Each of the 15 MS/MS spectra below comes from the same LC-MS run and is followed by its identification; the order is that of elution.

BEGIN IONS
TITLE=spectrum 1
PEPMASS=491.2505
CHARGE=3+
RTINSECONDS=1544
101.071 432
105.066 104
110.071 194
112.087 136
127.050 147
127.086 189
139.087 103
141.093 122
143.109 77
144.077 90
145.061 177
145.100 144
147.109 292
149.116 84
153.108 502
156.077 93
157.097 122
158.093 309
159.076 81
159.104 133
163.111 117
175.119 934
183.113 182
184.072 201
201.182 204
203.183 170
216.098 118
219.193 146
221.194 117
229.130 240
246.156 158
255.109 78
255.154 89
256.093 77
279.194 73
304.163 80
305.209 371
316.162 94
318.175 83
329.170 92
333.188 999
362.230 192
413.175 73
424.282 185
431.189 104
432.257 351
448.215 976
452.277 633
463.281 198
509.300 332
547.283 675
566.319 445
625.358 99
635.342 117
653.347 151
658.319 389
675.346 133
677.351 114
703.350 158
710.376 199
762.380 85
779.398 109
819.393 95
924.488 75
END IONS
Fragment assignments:
mz,ion
333.188,y3
448.215,y4
175.119,y1
547.283,y5
452.277,b1
566.319,b3
101.071,immonium Q
658.319,y6-NH3
509.300,b2
158.093,y1-NH3
229.130,y2-NH3
710.376,b5
424.282,a1
145.061,internal GS
246.156,y2
653.347,b4
127.050,internal GS-H2O
112.087,immonium R-NH3
675.346,y6
216.098,y4-NH3++
635.342,b4-H2O
779.398,b6-H2O
431.189,y4-NH3
625.358,a4
819.393,y8
316.162,y3-NH3
329.170,y6-H2O++
762.380,y7
159.076,internal SA
Likeliest peptide: [iTRAQ8plex]-FGGSGSQVDSAR (prob. 99%)
Measured neutral mass: 1470.730 Da

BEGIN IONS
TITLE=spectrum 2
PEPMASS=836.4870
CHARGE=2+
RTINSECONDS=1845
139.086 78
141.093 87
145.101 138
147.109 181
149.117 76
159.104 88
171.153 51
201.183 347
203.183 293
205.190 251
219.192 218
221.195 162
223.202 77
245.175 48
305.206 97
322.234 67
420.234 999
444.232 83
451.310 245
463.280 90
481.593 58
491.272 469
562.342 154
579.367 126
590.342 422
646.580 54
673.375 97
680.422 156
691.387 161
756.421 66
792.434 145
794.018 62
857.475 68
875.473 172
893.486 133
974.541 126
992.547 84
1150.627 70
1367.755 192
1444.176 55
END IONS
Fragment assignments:
mz,ion
420.234,b1
491.272,b2
590.342,b3
451.310,y1
875.473,b6-H2O
691.387,b4
680.422,y4
562.342,a3
792.434,b5
893.486,b6
974.541,b7-H2O
579.367,y3
673.375,b4-H2O
463.280,a2
992.547,b7
1150.627,b9
Likeliest peptide: [iTRAQ8plex]-DAVTTTVTGAK[iTRAQ8plex] (prob. 99%)
Measured neutral mass: 1670.959 Da

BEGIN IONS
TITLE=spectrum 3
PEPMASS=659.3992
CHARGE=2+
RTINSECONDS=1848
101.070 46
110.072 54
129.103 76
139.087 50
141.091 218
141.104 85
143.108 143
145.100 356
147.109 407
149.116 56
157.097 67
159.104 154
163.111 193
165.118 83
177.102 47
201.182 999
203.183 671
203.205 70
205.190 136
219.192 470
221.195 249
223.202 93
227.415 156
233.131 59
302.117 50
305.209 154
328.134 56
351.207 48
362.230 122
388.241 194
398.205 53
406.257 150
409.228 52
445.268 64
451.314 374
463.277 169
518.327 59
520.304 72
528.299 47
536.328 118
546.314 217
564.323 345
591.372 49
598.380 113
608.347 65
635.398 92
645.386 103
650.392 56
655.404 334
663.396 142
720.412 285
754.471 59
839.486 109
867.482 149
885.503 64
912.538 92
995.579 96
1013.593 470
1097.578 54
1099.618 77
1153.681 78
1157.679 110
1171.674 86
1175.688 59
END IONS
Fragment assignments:
mz,ion
451.314,y1
564.323,b3
655.404,y3
720.412,b5
546.314,b3-H2O
463.277,b2
305.209,intact tag
406.257,b1
867.482,b6
663.396,b4
536.328,a3
598.380,y2
839.486,a6
645.386,b4-H2O
912.538,y6
635.398,a4
445.268,b2-H2O
754.471,y4
650.392,prec-H2O++
Likeliest peptide: [iTRAQ8plex]-TGTVGFK[iTRAQ8plex] (prob. 99%)
Measured neutral mass: 1316.784 Da

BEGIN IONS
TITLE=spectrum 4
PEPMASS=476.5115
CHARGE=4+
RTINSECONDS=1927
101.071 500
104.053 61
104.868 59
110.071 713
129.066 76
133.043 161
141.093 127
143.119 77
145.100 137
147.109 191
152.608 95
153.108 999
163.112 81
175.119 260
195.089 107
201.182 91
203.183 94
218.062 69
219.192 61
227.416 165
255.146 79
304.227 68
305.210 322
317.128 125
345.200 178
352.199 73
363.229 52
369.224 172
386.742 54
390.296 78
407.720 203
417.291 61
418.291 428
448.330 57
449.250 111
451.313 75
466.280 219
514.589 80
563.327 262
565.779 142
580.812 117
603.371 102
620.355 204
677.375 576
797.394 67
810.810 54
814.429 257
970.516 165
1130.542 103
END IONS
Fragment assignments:
mz,ion
110.071,immonium H
677.375,y7
101.071,immonium Q
418.291,b1
305.210,intact tag
563.327,y5
175.119,y1
814.429,y8
466.280,y4
620.355,y6
407.720,y8++
369.224,y3
970.516,y10
133.043,immonium C(cam)
565.779,y11++
317.128,internal VC[Carbamidomethyl]G
449.250,y4-NH3
195.089,internal HG
1130.542,y11
603.371,b3
255.146,y2-NH3
390.296,a1
129.066,internal GA
352.199,y3-NH3
797.394,y8-NH3
Likeliest peptide: [iTRAQ8plex]-LQGAVC[Carbamidomethyl]GVHGGPPPPR (prob. 99%)
Measured neutral mass: 1902.017 Da

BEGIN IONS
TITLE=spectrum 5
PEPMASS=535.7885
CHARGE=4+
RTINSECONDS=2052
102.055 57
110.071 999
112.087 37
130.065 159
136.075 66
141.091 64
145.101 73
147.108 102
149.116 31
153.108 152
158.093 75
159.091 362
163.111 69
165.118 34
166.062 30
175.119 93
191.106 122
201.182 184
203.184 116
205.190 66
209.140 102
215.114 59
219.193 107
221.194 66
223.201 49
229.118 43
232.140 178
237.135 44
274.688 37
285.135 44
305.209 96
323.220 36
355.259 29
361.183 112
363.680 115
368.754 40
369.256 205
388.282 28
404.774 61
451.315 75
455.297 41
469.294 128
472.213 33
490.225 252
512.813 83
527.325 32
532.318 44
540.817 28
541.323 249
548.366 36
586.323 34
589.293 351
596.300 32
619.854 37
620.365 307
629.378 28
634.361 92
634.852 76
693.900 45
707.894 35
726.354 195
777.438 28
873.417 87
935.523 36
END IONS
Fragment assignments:
mz,ion
110.071,immonium H
159.091,immonium W
589.293,y5
490.225,y4
541.323,b5++
369.256,b1++
726.354,y6
232.140,y2
469.294,b3++
363.680,y6++
361.183,y3
209.140,internal HV-CO
305.209,intact tag
175.119,y1
634.361,b6++
873.417,y7
512.813,b4++
158.093,y1-NH3
404.774,b2++
215.114,y2-NH3
102.055,immonium E
532.318,b5-H2O++
237.135,internal HV
285.135,internal FH
229.118,internal VE
112.087,immonium R-NH3
707.894,b7++
472.213,y4-H2O
Likeliest peptide: [iTRAQ8plex]-K[iTRAQ8plex]AESGWFHVEEGR (prob. 99%)
Measured neutral mass: 2139.125 Da

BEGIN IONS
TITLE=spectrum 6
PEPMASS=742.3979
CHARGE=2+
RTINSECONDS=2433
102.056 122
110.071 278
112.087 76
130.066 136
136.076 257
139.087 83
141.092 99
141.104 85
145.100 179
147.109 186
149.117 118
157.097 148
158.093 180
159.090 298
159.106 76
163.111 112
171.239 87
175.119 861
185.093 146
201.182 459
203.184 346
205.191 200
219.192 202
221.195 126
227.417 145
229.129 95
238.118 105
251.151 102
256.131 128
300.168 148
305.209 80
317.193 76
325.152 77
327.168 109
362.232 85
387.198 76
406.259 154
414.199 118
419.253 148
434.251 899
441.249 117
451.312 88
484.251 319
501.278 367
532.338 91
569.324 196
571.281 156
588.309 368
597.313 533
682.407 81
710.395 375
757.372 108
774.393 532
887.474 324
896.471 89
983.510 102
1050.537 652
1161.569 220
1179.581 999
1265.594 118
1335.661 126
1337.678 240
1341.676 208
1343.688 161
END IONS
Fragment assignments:
mz,ion
434.251,b1
175.119,y1
1050.537,y9
597.313,b2
774.393,y7
710.395,b3
588.309,y6
501.278,y5
887.474,y8
484.251,y5-NH3
159.090,immonium W
136.076,immonium Y
569.324,a2
158.093,y1-NH3
571.281,y6-NH3
406.259,a1
300.168,y3-NH3
157.097,internal SP-CO
185.093,internal SP
256.131,internal PSA
102.056,immonium E
327.168,internal PSAA
757.372,y7-NH3
238.118,internal PSA-H2O
983.510,b5
229.129,y2-NH3
896.471,b4
682.407,a3
317.193,y3
387.198,y4-NH3
112.087,immonium R-NH3
Likeliest peptide: [iTRAQ8plex]-EYLWSPSAAR (prob. 99%)
Measured neutral mass: 1482.781 Da

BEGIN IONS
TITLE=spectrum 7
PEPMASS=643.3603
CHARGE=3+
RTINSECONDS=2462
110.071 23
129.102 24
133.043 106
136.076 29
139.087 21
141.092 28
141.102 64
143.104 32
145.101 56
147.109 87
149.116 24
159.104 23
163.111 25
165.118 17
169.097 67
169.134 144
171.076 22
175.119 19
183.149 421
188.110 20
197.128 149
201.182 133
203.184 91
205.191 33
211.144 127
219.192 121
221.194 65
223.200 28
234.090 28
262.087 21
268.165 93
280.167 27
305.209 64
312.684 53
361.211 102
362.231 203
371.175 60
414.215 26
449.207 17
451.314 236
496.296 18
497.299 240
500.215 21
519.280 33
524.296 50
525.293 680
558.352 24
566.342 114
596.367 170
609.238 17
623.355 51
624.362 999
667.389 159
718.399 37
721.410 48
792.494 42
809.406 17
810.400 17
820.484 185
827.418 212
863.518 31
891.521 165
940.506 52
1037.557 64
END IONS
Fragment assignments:
mz,ion
624.362,b3
525.293,b2
183.149,internal PI-CO
497.299,a2
451.314,y1
827.418,y4
362.231,b1
820.484,b5
596.367,a3
891.521,b6
667.389,y3
197.128,internal VP
169.134,internal VP-CO
211.144,internal PI
566.342,y2
133.043,immonium C(cam)
268.165,internal PVA
169.097,internal AP
141.102,internal AP-CO
1037.557,y6
305.209,intact tag
371.175,internal PIC[Carbamidomethyl]
940.506,y5
721.410,b4
519.280,y6++
136.076,immonium Y
414.215,y4++
810.400,y4-NH3
809.406,y4-H2O
Likeliest peptide: [iTRAQ8plex]-GYVPVAPIC[Carbamidomethyl]TDK[iTRAQ8plex] (prob. 99%)
Measured neutral mass: 1927.059 Da

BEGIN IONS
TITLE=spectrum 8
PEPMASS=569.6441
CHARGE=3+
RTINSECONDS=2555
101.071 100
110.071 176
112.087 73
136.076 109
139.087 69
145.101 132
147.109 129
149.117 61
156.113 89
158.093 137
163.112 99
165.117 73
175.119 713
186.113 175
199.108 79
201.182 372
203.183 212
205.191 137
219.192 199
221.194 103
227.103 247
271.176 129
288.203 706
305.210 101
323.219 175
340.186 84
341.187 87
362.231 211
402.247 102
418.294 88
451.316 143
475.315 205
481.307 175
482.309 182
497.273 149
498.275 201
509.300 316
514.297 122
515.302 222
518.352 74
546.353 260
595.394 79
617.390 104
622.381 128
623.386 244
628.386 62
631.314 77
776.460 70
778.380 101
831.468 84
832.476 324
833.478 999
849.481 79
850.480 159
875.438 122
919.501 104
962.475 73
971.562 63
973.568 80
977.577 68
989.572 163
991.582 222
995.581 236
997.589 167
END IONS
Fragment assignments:
mz,ion
175.119,y1
832.476,b6
546.353,b3
475.315,b2
158.093,y1-NH3
875.438,y7
617.390,b4
402.247,y3
778.380,y6
305.210,intact tag
101.071,immonium Q
418.294,b1
631.314,y5
518.352,a3
112.087,immonium R-NH3
962.475,y8
Likeliest peptide: [iTRAQ8plex]-LGAAQSPFNDLNR (prob. 99%)
Measured neutral mass: 1705.910 Da

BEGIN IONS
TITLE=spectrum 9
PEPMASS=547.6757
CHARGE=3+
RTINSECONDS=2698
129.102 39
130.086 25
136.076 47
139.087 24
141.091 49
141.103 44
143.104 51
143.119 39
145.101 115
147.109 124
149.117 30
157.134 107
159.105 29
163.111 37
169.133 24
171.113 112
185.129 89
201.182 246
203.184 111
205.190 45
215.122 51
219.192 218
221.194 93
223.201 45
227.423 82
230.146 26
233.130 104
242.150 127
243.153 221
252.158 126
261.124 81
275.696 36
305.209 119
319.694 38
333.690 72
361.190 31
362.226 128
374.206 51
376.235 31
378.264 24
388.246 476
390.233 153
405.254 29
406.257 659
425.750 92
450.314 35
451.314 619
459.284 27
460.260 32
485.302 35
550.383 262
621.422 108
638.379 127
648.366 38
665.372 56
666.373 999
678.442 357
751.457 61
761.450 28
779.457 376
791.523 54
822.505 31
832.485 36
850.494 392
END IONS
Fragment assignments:
mz,ion
666.373,b3
406.257,b1
451.314,y1
850.494,b5
779.457,b4
678.442,y4
550.383,y2
242.150,internal ALG
638.379,a3
305.209,intact tag
171.113,internal LG
621.422,y3
157.134,internal LA-CO
185.129,internal LA
261.124,internal PY
751.457,a4
791.523,y5
374.206,internal PYL
136.076,immonium Y
143.119,internal LG-CO
648.366,b3-H2O
275.696,y2++
832.485,b5-H2O
485.302,b2-H2O
822.505,a5
761.450,b4-H2O
378.264,a1
Likeliest peptide: [iTRAQ8plex]-TPYLALGAVK[iTRAQ8plex] (prob. 99%)
Measured neutral mass: 1640.005 Da

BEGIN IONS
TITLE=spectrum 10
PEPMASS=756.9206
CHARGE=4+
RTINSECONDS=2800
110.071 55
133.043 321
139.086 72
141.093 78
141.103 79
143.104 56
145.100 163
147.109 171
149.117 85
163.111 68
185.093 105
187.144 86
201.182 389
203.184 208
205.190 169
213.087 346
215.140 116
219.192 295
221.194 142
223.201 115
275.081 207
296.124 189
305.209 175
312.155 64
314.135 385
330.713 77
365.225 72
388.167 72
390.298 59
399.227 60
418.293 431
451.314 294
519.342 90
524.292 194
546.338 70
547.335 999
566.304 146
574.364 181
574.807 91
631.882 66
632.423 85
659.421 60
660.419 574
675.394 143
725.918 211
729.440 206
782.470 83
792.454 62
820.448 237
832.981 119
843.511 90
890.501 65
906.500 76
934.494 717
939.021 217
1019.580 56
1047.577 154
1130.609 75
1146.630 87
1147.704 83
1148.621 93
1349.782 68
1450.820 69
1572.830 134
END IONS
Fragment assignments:
mz,ion
547.335,b2
934.494,b5
660.419,b3
418.293,b1
314.135,internal TPD
213.087,internal PD
133.043,immonium C(cam)
451.314,y1
820.448,b4
939.021,y11++
725.918,y7++
275.081,internal C[Carbamidomethyl]N
296.124,internal TPD-H2O
574.364,y4++
305.209,intact tag
1047.577,b6
675.394,y6++
832.981,y9++
215.140,internal LT
185.093,internal PD-CO
1148.621,b7
519.342,a2
187.144,internal LT-CO
632.423,a3
906.500,a5
1130.609,b7-H2O
1450.820,y7
1349.782,y6
631.882,y5++
890.501,y10++
792.454,a4
390.298,a1
1019.580,a6
Likeliest peptide: [iTRAQ8plex]-LEIC[Carbamidomethyl]NLTPDTLTSDTYK[iTRAQ8plex]K[iTRAQ8plex] (prob. 99%)
Measured neutral mass: 3023.653 Da

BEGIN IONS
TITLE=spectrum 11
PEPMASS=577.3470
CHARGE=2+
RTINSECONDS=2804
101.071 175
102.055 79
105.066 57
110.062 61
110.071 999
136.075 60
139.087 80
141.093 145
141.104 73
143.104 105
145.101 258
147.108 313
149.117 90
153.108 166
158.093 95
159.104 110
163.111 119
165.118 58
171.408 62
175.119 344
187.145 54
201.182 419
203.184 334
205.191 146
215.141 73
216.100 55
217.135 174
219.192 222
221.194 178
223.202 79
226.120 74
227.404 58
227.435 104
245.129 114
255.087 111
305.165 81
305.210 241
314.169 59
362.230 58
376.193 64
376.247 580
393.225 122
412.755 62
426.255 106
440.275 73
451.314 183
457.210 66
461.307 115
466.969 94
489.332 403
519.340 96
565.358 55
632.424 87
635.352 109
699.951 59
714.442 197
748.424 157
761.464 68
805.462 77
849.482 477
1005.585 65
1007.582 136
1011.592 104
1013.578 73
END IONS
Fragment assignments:
mz,ion
175.119,y1
305.210,intact tag
748.424,y6
393.225,y3
635.352,y5
519.340,b2
158.093,y1-NH3
632.424,b3
305.165,y2-NH3
102.055,immonium E
761.464,b4
376.193,y3-NH3
Likeliest peptide: [iTRAQ8plex]-TLLEAFR (prob. 90%)
Measured neutral mass: 1152.679 Da

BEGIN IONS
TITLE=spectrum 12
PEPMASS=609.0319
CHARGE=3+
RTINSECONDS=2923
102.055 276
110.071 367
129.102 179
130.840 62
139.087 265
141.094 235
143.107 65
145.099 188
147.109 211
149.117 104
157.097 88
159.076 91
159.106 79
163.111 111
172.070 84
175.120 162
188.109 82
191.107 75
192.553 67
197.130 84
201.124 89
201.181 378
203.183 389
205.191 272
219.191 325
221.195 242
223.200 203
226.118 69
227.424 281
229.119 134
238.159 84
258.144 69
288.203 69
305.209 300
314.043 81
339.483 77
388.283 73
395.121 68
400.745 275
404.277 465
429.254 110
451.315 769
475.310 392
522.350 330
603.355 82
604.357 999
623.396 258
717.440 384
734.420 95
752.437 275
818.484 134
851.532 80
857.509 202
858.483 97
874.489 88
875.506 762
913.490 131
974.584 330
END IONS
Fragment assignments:
mz,ion
604.357,b3
451.315,y1
875.506,b6
404.277,b1
475.310,b2
717.440,b4
974.584,b7
522.350,y2
305.209,intact tag
102.055,immonium E
752.437,y4
623.396,y3
129.102,internal GV-CO
818.484,b5
734.420,y4-H2O
159.076,internal TG
157.097,internal GV
603.355,prec-NH3+++
258.144,internal TGV
Likeliest peptide: [iTRAQ8plex]-VAEITGVVETAK[iTRAQ8plex] (prob. 99%)
Measured neutral mass: 1824.074 Da

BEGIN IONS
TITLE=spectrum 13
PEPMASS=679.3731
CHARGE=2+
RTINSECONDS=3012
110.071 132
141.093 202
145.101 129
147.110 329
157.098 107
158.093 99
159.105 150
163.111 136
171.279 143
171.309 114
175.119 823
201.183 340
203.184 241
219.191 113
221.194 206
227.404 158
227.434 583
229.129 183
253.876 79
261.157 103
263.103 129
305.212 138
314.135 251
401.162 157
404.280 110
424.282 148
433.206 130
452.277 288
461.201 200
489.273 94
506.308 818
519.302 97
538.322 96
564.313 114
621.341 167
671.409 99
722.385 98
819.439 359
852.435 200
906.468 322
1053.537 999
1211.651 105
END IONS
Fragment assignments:
mz,ion
175.119,y1
506.308,y4
819.439,y7
906.468,y8
452.277,b1
314.135,internal PTD
461.201,internal PTDF
852.435,b5
229.129,y2-NH3
621.341,y5
424.282,a1
305.212,intact tag
158.093,y1-NH3
722.385,y6
489.273,y4-NH3
Likeliest peptide: [iTRAQ8plex]-FSPTDFLAR (prob. 99%)
Measured neutral mass: 1356.732 Da

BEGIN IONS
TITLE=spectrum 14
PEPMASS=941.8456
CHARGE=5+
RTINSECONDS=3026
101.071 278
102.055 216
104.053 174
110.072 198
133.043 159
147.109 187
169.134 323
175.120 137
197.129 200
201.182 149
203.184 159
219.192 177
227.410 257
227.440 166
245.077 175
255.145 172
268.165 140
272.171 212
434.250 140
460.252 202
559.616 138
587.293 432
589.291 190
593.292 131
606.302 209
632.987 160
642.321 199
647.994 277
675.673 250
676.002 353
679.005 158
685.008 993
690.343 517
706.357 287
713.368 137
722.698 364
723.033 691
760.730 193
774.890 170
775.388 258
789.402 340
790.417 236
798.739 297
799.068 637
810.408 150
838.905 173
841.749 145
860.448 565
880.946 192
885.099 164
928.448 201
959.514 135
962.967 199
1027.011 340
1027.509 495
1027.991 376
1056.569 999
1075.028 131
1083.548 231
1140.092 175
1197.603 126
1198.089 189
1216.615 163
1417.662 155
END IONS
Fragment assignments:
mz,ion
1056.569,y10
685.008,b13+++
723.033,b14+++ isotope
799.068,b16+++ isotope
860.448,y8
690.343,y6
1027.509,b13++ isotope
722.698,b14+++
789.402,y7
1027.011,b13++
169.134,internal PV-CO
798.739,b16+++
706.357,b7++
101.071,immonium Q
775.388,b8++ isotope
1083.548,b14++
102.055,immonium E
272.171,y2
606.302,b3
460.252,y4
197.129,internal PV
962.967,b12++
642.321,b12+++
110.072,immonium H
880.946,b11-NH3++
589.291,y5
245.077,internal ED
1140.092,b15++
104.053,immonium M
838.905,b10++
255.145,y2-NH3
774.890,b8++
1216.615,y11
133.043,immonium C(cam)
1417.662,y13
810.408,b9++
841.749,b17+++
268.165,internal PVA
434.250,b1
559.616,b10+++
175.120,y1
959.514,y9
593.292,b11+++
1075.028,b14-NH3++
1197.603,b16++
Likeliest peptide: [iTRAQ8plex]-EGDK[iTRAQ8plex]EEDHAGTFQIIDEEETQFMSNC[Carbamidomethyl]PVAVTESTPR (prob. 99%)
Measured neutral mass: 4704.192 Da

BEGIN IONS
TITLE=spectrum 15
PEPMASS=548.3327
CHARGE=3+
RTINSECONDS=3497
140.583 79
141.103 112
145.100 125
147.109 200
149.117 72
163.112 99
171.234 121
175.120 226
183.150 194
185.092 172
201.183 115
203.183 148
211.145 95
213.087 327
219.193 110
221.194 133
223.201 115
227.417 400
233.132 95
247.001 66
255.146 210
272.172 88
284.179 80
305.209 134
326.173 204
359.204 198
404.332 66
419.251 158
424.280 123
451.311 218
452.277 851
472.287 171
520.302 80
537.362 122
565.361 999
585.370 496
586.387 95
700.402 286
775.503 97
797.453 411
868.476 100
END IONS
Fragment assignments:
mz,ion
565.361,b2
452.277,b1
585.370,y5
797.453,y7
213.087,internal PD
700.402,y6
175.120,y1
255.146,y2-NH3
326.173,internal PDL
359.204,y3
183.150,internal LP-CO
185.092,internal SP
472.287,y4
424.280,a1
537.362,a2
868.476,y8
775.503,b4
211.145,internal LP
272.172,y2
284.179,y5-H2O++
Likeliest peptide: [iTRAQ8plex]-FLPLAPDLLSPR (prob. 99%)
Measured neutral mass: 1641.976 Da

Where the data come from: Sample source (organism): Capra hircus. Conditions of this sample: strain: Anhui white goat; material: ovary; itraq mix: prepubertal and pubertal ovaries. For digestion, trypsin was used. The peptides were measured on Q Exactive HF.